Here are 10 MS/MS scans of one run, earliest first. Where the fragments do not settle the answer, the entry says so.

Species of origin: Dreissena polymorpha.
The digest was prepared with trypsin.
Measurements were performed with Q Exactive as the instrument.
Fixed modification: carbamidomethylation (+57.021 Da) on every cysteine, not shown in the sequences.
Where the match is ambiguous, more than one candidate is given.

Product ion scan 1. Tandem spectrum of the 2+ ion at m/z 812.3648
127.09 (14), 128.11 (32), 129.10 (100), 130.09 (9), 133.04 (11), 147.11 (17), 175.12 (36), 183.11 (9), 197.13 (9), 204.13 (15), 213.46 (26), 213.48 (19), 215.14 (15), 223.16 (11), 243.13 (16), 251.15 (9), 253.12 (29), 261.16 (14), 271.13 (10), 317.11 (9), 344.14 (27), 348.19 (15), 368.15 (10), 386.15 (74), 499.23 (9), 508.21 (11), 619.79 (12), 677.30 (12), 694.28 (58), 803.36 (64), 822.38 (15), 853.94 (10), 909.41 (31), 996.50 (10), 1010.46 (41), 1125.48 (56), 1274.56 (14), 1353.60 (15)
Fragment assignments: 128.11 a(1), 129.10 y(1)-H2O, 130.09 y(1)-NH3, 133.04 Imm-C(cam), 147.11 y(1), 204.13 y(2), 243.13 a(2), 253.12 b(2)-H2O, 261.16 y(3), 271.13 b(2), 344.14 internal DDL, 348.19 y(4), 368.15 b(3)-H2O, 386.15 b(3), 499.23 b(4), 508.21 y(5), 619.79 y(12)^2, 677.30 y(13)^2, 694.28 y(7), 803.36 precursor-H2O^2, 822.38 y(8), 909.41 y(9), 1010.46 y(10), 1125.48 y(11), 1353.60 y(13)
Plausible peptides:
1. [Acetyl]-LDDLDTSKGECSGGK	85%

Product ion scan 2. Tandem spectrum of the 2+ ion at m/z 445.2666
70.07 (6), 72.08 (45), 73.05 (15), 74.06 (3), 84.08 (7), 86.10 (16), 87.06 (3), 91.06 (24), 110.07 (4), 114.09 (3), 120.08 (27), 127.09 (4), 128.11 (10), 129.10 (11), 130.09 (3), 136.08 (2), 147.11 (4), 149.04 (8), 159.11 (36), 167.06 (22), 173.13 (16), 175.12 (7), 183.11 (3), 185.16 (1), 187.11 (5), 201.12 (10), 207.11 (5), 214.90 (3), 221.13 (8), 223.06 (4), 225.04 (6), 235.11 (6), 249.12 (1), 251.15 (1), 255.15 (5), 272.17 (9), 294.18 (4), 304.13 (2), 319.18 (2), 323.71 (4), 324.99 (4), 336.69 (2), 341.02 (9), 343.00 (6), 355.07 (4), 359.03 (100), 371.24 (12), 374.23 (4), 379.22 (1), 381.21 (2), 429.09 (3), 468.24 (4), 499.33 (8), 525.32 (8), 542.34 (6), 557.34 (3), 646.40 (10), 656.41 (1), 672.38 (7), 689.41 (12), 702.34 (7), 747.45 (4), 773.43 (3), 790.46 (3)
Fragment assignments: 70.07 Imm-P, 72.08 Imm-V, 74.06 Imm-T, 120.08 Imm-F, 173.13 a(2), 175.12 y(1), 183.11 b(2)-H2O, 201.12 b(2), 255.15 y(2)-NH3, 272.17 y(2), 336.69 y(5)-NH3^2, 371.24 y(3), 525.32 y(4)-NH3, 542.34 y(4), 672.38 y(5)-NH3, 689.41 y(5), 773.43 y(6)-NH3, 790.46 y(6)
Plausible peptides:
1. VTFK[Carbamyl]VPR	90%

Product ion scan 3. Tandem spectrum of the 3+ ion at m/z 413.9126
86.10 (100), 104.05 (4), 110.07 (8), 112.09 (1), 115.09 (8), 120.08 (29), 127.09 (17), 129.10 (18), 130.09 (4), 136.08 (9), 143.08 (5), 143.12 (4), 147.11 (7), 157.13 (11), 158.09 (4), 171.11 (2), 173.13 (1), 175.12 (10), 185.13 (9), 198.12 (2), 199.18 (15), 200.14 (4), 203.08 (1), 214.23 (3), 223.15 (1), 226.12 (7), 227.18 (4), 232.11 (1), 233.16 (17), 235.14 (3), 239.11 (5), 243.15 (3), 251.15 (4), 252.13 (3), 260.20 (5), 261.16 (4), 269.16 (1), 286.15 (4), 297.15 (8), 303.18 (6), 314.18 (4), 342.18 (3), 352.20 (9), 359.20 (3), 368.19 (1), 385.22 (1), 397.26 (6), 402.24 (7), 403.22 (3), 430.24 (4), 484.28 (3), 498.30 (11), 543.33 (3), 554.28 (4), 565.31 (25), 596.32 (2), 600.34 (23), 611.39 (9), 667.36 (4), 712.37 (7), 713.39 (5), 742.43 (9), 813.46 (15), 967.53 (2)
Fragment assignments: 86.10 Imm-L/I, 104.05 Imm-M, 110.07 Imm-H, 129.10 y(1)-H2O, 130.09 y(1)-NH3, 147.11 y(1), 157.13 a(2), 185.13 b(2), 260.20 y(2), 314.18 internal AAK[Carbamyl], 352.20 internal LTH, 385.22 internal AAK[Carbamyl]A, 397.26 y(3), 498.30 b(5), 611.39 y(5), 742.43 b(7), 813.46 y(7), 967.53 y(8)-NH3
Plausible peptides:
1. IAAK[Carbamyl]AMLTHIK	85%

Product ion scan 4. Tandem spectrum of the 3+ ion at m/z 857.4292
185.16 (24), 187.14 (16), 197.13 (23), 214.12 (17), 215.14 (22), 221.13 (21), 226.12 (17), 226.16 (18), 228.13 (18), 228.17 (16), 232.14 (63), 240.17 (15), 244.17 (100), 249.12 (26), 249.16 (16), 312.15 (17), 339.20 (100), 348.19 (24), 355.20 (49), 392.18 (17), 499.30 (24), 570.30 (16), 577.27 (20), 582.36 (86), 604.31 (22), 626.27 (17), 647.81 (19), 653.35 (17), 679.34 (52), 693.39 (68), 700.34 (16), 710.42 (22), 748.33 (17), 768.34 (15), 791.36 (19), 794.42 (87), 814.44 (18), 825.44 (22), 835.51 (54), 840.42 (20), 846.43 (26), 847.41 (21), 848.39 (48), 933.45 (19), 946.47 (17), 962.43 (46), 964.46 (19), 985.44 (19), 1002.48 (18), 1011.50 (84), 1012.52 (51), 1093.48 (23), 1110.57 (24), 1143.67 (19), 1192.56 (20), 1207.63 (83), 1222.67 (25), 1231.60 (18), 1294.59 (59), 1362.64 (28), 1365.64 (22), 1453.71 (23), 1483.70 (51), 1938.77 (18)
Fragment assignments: 226.16 y(2)-H2O, 244.17 y(2), 312.15 internal PVD, 339.20 internal QPL, 355.20 y(3)-NH3, 577.27 internal PGGEHV, 582.36 y(5), 604.31 y(11)^2, 693.39 y(6)-NH3, 710.42 y(6), 825.44 y(7), 985.44 b(20)-H2O^2, 1011.50 y(9), 1110.57 y(10), 1207.63 y(11), 1231.60 b(13), 1362.64 b(14), 1453.71 y(13)
Plausible peptides:
1. GIVNGPGGEHVVDMPVDADQPLQPK as its M+1 isotope	90%

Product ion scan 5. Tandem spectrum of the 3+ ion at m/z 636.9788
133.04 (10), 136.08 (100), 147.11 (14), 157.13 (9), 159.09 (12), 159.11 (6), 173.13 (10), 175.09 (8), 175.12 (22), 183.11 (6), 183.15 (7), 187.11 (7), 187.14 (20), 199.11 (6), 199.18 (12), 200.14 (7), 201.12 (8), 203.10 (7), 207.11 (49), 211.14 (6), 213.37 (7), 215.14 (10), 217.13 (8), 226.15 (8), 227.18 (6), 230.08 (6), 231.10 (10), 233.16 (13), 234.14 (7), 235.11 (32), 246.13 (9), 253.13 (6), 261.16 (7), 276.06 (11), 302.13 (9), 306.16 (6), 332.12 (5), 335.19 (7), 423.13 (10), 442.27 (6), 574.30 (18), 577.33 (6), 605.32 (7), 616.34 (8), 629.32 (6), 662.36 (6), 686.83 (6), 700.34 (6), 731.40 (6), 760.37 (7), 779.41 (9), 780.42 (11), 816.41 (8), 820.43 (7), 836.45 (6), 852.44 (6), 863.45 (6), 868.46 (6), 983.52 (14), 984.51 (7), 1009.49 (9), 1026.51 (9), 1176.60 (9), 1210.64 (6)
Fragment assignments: 133.04 Imm-C(cam), 136.08 Imm-Y, 147.11 y(1), 159.09 y(3)-H2O^2, 207.11 a(2), 234.14 y(2), 235.11 b(2), 335.19 y(3), 423.13 internal FDC, 577.33 y(5), 731.40 y(6)-NH3, 863.45 y(7), 1009.49 y(8)-NH3, 1026.51 y(8)
Plausible peptides:
1. YALFDCIYDK[Carbamyl]NKTSK	80%
2. YALFDCIYDKNK[Carbamyl]TSK	5%

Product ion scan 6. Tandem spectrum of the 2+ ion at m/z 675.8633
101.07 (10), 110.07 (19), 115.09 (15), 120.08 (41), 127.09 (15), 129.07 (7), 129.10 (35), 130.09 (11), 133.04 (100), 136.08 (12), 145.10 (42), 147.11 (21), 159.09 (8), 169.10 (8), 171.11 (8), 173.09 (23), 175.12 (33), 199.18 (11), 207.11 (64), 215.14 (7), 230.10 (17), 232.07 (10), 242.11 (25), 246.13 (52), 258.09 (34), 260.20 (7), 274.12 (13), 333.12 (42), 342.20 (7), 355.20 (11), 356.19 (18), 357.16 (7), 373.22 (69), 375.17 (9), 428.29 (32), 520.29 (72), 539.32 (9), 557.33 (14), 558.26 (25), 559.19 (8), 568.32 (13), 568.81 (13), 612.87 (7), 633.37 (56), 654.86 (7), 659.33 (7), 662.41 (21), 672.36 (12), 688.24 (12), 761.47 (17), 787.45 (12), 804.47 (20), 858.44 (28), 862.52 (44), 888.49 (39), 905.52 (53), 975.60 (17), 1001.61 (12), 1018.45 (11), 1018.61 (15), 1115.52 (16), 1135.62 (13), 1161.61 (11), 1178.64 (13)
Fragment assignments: 120.08 Imm-F, 133.04 Imm-C(cam), 145.10 a(2), 173.09 b(2), 175.12 y(1), 333.12 b(3), 356.19 y(3)-NH3, 357.16 internal CIT-H2O, 373.22 y(3), 375.17 internal CIT, 520.29 y(4), 633.37 y(5), 787.45 y(6)-NH3, 804.47 y(6), 888.49 y(7)-NH3, 905.52 y(7), 1018.61 y(8), 1161.61 y(9)-NH3, 1178.64 y(9)
Plausible peptides:
1. TACITK[Carbamyl]LFPTR	90%

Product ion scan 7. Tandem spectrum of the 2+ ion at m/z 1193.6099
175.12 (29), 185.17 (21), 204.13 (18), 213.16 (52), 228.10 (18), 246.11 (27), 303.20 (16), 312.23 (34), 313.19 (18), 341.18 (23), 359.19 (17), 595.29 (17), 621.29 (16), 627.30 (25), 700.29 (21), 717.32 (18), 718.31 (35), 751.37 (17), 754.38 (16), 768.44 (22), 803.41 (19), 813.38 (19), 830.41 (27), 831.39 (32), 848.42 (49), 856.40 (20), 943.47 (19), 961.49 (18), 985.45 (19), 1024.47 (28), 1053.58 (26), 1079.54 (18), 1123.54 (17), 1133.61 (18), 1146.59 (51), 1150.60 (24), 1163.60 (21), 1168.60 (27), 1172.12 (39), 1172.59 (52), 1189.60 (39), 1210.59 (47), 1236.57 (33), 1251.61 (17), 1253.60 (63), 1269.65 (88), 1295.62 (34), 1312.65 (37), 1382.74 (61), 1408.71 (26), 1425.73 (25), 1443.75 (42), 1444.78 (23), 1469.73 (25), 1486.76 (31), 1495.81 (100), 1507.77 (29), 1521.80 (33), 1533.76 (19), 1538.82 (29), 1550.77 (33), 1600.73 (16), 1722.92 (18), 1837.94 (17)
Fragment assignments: none
Plausible peptides: not identified

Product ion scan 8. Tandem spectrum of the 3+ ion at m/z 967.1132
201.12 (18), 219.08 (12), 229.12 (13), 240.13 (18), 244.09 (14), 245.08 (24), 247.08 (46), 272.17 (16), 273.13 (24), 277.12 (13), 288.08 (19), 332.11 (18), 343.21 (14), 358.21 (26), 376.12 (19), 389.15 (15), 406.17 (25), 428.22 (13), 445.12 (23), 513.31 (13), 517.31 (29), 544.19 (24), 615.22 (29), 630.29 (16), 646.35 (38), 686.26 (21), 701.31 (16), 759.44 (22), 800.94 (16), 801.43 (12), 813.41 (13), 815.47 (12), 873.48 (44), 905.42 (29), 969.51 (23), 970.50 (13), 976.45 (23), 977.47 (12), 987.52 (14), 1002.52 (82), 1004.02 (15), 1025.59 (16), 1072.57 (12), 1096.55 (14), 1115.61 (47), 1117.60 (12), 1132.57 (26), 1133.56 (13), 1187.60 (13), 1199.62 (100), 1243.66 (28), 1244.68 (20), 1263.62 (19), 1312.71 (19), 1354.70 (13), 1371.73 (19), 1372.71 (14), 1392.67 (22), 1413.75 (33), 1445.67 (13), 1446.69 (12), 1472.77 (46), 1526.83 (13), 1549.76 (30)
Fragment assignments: 219.08 a(2), 247.08 b(2), 332.11 internal DES, 358.21 internal KTQ, 376.12 b(3), 517.31 y(4), 646.35 y(5), 759.44 y(6), 800.94 y(13)^2, 873.48 y(7), 1002.52 y(8), 1096.55 y(17)^2, 1115.61 y(9), 1243.66 y(10), 1354.70 y(11)-NH3, 1371.73 y(11), 1472.77 y(12)
Plausible peptides:
1. MDESDEWFEEKTQQIENLETQLR as its M+1 isotope	99%

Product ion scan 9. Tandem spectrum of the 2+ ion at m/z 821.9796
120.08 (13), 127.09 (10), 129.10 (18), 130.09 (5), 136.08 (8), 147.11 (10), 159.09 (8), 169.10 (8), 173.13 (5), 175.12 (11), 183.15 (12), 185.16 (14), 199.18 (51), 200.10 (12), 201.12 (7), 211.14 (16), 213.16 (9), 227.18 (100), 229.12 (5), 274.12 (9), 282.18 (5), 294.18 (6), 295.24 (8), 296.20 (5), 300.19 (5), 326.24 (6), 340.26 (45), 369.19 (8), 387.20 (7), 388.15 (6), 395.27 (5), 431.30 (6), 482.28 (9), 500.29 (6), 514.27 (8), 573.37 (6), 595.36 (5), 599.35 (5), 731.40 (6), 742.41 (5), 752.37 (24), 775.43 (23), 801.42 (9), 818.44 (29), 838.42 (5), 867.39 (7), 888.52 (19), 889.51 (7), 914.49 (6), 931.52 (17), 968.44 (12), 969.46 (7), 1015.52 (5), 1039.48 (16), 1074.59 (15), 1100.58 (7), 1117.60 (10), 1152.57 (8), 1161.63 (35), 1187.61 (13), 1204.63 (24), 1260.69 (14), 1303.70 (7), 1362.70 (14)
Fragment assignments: 129.10 y(1)-H2O, 130.09 y(1)-NH3, 147.11 y(1), 159.09 Imm-W, 173.13 internal IS-CO, 185.16 internal LV-CO, 199.18 a(2), 201.12 internal IS, 213.16 internal LV, 227.18 b(2), 274.12 internal SW, 282.18 internal LVS-H2O, 300.19 internal LVS, 326.24 internal LLV, 340.26 b(3), 387.20 internal SWI, 388.15 internal SDNA, 431.30 y(3), 599.35 y(5)-NH3, 731.40 y(6), 818.44 y(7), 914.49 y(8)-NH3, 931.52 y(8), 1100.58 y(9)-NH3, 1117.60 y(9), 1187.61 y(10)-NH3, 1204.63 y(10), 1303.70 y(11)
Plausible peptides:
1. LLLVSWISDNAK[Carbamyl]IK	90%

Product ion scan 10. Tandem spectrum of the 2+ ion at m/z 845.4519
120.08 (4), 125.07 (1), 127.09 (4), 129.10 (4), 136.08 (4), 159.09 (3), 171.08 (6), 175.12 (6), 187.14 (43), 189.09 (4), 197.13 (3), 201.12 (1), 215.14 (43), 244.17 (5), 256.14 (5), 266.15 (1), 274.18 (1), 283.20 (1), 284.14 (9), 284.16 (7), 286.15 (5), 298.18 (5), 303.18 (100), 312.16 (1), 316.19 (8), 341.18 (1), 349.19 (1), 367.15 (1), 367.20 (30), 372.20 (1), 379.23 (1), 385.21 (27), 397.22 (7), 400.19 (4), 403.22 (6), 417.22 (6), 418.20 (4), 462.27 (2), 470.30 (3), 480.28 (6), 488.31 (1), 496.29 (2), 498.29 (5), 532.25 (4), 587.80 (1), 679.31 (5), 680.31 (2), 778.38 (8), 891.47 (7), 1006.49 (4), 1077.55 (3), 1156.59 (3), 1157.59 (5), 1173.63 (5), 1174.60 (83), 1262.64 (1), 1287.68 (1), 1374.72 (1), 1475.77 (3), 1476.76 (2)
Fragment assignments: 120.08 Imm-F, 159.09 Imm-W, 171.08 internal TS-H2O, 175.12 y(1), 187.14 a(2), 189.09 internal TS, 197.13 b(2)-H2O, 201.12 internal SI, 215.14 b(2), 284.14 internal PW, 286.15 y(2)-NH3, 298.18 b(3)-H2O, 303.18 y(2), 316.19 b(3), 385.21 b(4)-H2O, 397.22 internal IPW, 400.19 y(3)-H2O, 403.22 b(4), 418.20 y(3), 496.29 internal PWIV, 498.29 b(5)-H2O, 532.25 y(4), 587.80 y(9)^2, 679.31 y(5), 778.38 y(6), 891.47 y(7), 1077.55 y(8), 1157.59 y(9)-NH3, 1174.60 y(9), 1287.68 y(10), 1374.72 y(11), 1475.77 y(12)
Plausible peptides:
1. TITSIPWIVFNN[Deamidated]QR	80%
2. TITSIPWIVFN[Deamidated]NQR	20%